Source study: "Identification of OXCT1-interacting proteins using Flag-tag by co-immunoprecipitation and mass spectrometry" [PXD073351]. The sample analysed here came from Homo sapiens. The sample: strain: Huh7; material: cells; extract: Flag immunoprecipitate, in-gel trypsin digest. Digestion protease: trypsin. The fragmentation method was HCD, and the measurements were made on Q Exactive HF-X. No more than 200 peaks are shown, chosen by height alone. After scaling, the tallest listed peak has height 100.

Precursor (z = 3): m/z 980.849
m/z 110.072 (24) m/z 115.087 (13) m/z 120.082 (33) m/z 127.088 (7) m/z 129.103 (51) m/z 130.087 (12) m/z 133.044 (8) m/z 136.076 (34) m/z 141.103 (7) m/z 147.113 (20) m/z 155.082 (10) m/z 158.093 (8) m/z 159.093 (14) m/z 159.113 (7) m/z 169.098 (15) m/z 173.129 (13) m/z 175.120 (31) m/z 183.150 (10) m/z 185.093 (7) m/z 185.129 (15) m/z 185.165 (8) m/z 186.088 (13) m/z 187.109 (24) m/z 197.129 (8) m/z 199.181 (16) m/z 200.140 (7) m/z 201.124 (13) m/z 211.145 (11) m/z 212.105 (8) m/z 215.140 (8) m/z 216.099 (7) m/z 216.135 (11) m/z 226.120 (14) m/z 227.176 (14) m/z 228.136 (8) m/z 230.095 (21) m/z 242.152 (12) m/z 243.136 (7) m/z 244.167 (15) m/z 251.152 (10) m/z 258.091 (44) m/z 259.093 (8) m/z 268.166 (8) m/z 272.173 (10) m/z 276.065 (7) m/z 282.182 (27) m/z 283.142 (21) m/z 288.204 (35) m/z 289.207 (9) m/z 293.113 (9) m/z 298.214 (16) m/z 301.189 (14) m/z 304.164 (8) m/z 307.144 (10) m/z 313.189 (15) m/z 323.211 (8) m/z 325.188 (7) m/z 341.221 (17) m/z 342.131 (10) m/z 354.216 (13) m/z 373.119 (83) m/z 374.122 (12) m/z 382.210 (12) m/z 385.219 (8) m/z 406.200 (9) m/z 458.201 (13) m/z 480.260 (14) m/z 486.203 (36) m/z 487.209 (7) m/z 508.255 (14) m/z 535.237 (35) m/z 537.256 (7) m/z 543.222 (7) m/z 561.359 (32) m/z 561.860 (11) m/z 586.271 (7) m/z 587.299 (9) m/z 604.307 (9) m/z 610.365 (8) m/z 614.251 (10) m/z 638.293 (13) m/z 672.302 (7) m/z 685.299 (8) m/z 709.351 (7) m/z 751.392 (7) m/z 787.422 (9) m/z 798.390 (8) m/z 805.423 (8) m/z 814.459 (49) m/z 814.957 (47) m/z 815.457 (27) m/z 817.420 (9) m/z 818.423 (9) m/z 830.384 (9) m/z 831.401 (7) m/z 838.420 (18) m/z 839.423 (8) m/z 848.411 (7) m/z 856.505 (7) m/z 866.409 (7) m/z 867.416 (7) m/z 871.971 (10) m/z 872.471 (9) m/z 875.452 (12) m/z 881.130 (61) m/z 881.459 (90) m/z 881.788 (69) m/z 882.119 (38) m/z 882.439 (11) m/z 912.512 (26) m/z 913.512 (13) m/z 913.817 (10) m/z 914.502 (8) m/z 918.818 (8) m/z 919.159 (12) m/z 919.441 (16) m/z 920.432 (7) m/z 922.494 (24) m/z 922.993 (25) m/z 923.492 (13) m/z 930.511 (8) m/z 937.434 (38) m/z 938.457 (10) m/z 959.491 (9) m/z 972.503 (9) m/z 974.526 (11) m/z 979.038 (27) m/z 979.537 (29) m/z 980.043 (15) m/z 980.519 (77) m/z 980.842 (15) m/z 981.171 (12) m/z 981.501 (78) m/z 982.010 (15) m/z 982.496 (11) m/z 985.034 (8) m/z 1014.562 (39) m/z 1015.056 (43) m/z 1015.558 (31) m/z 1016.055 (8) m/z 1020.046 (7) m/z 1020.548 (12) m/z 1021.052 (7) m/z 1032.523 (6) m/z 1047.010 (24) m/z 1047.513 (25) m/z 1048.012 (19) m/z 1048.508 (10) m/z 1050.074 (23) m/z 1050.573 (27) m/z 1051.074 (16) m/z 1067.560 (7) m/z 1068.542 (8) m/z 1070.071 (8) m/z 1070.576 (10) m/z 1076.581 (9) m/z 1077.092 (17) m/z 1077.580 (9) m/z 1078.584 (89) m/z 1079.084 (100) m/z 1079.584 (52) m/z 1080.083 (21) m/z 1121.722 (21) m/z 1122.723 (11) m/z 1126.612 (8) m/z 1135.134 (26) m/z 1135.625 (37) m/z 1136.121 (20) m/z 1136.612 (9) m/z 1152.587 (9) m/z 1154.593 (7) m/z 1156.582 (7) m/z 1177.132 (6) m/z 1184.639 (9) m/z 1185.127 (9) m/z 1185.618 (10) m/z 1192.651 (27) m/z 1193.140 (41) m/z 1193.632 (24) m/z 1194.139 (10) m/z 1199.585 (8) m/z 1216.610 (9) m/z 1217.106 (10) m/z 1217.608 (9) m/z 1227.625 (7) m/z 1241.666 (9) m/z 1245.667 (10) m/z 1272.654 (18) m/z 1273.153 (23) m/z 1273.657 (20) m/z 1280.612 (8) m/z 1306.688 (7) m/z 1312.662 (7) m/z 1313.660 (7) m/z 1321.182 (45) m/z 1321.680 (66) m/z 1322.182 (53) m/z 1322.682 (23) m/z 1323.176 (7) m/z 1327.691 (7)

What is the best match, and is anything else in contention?
VSLPC[Carbamidomethyl]DLGAALTDGVVLC[Carbamidomethyl]HLANHVRPR
ID confidence: 99%

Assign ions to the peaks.
1079.084 y20(2+)+i | 881.459 y24(3+)+i | 1078.584 y20(2+) | 373.119 PC[Carbamidomethyl]D internal | 881.788 y24(3+)+2i | 1321.680 y24(2+)+i | 881.130 y24(3+) | 1322.182 y24(2+)+2i | 1079.584 y20(2+)+2i | 814.459 y14(2+) | 814.957 y14(2+)+i | 1321.182 y24(2+) | 1015.056 y18(2+)+i | 1014.562 y18(2+) | 882.119 y24(3+)+3i | 486.203 LPC[Carbamidomethyl]D internal | 1015.558 y18(2+)+2i | 175.120 y1 | 979.537 y17(2+)+i | 979.038 y17(2+) | 1192.651 y22(2+) | 1050.573 y19(2+)+i | 815.457 y14(2+)+2i | 282.182 b3-H2O | 1135.134 y21(2+) | 922.993 y16(2+)+i | 922.494 y16(2+) | 187.109 b2 | 110.072 immonium H | 1322.682 y24(2+)+3i | 1273.153 y23(2+)+i | 1050.074 y19(2+) | 1080.083 y20(2+)+3i | 1273.657 y23(2+)+2i | 1272.654 y23(2+) | 1051.074 y19(2+)+2i | 313.189 LGAA internal | 169.098 b2-H2O | 980.043 y17(2+)+2i | 923.492 y16(2+)+2i | 919.159 y25(3+)+i | 374.122 PC[Carbamidomethyl]D internal+i | 242.152 LGA internal | 1070.576 y20-NH3(2+)+i | 871.971 y15(2+) | 272.173 y2 | 872.471 y15(2+)+i | 918.818 y25(3+) | 1016.055 y18(2+)+3i | 133.044 immonium C(cam) | 1126.612 y21-NH3(2+) | 158.093 y1-NH3 | 1070.071 y20-NH3(2+) | 543.222 PC[Carbamidomethyl]DLG internal | 159.113 a2 | 1312.662 y24-NH3(2+) | 672.302 b6 | 487.209 LPC[Carbamidomethyl]D internal+i